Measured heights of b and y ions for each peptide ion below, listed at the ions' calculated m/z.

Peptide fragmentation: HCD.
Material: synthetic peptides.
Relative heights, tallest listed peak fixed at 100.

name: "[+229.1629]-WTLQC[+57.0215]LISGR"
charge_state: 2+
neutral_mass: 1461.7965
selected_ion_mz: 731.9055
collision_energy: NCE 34
mz_array: [175.119, 232.140, 319.172, 416.250, 432.257, 517.297, 545.341, 630.381, 705.371, 758.440, 833.430, 918.471, 946.514, 1031.555, 1047.562, 1144.639, 1288.692]
intensity_array: [54, 17, 35, 100, 17, 48, 12, 36, 25, 48, 30, 40, 30, 38, 77, 25, 9]
assignment: ["y1", "y2", "y3", "b1", "y4", "b2", "y5", "b3", "y6", "b4", "y7", "b5", "y8", "b6", "y9", "b7", "b9"]

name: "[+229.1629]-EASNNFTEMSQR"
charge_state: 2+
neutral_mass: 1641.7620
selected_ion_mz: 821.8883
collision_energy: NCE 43
mz_array: [175.119, 303.178, 359.213, 390.210, 430.250, 517.282, 521.250, 631.325, 650.293, 745.368, 751.340, 892.436, 898.409, 993.484, 1012.452, 1122.526, 1126.495, 1213.527, 1253.567, 1284.564]
intensity_array: [89, 16, 100, 19, 51, 33, 50, 43, 11, 77, 10, 18, 10, 11, 7, 13, 6, 9, 3, 15]
assignment: ["y1", "y2", "b1", "y3", "b2", "b3", "y4", "b4", "y5", "b5", "y6", "b6", "y7", "b7", "y8", "b8", "y9", "y10", "b9", "y11"]

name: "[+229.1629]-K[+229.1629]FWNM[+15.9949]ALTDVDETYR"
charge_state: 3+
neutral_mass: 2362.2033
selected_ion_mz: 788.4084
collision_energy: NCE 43
mz_array: [175.119, 294.218, 338.182, 367.752, 439.230, 460.792, 517.813, 568.273, 587.428, 591.331, 626.849, 683.299, 734.497, 782.368, 791.429, 897.395, 920.576, 998.443, 1034.619, 1111.527, 1182.564]
intensity_array: [74, 23, 15, 30, 29, 31, 100, 77, 23, 11, 9, 9, 8, 52, 3, 15, 4, 19, 9, 11, 13]
assignment: ["y1", "b1++", "y2", "b2++", "y3", "b3++", "b4++", "y4", "b1", "b5++", "b6++", "y5", "b2", "y6", "b9++", "y7", "b3", "y8", "b4", "y9", "y10"]

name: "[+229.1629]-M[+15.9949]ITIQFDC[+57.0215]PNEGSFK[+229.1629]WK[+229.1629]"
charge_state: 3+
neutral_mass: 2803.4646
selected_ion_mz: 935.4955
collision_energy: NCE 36
mz_array: [376.276, 377.206, 490.290, 533.844, 562.355, 577.360, 591.337, 605.871, 670.392, 704.421, 727.414, 775.940, 832.480, 855.956, 919.613, 987.003, 1051.032, 1066.681, 1094.575, 1107.575, 1153.713, 1158.098, 1210.735, 1214.640, 1254.606, 1550.873]
intensity_array: [100, 19, 19, 10, 52, 10, 19, 48, 19, 19, 10, 57, 19, 67, 19, 14, 10, 10, 24, 14, 10, 10, 24, 10, 10, 24]
assignment: ["y1", "b1", "b2", "y4++", "y2", "y5++", "b3", "y6++", "y7++", "b4", "y8++", "y9++", "b5", "y10++", "y3", "y12++", "y13++", "y4", "b7", "y14++", "y5", "y15++", "y6", "y16++", "b8", "y9"]

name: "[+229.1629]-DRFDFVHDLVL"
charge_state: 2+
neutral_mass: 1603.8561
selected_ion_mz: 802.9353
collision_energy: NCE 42
mz_array: [231.170, 345.197, 455.735, 459.281, 501.298, 505.269, 573.798, 631.312, 648.367, 687.854, 763.394, 910.462, 1009.530, 1261.616]
intensity_array: [2, 5, 13, 2, 3, 11, 15, 100, 2, 3, 22, 11, 11, 2]
assignment: ["y2", "b1", "b5++", "y4", "b2", "b6++", "b7++", "b8++", "b3", "b9++", "b4", "b5", "b6", "b8"]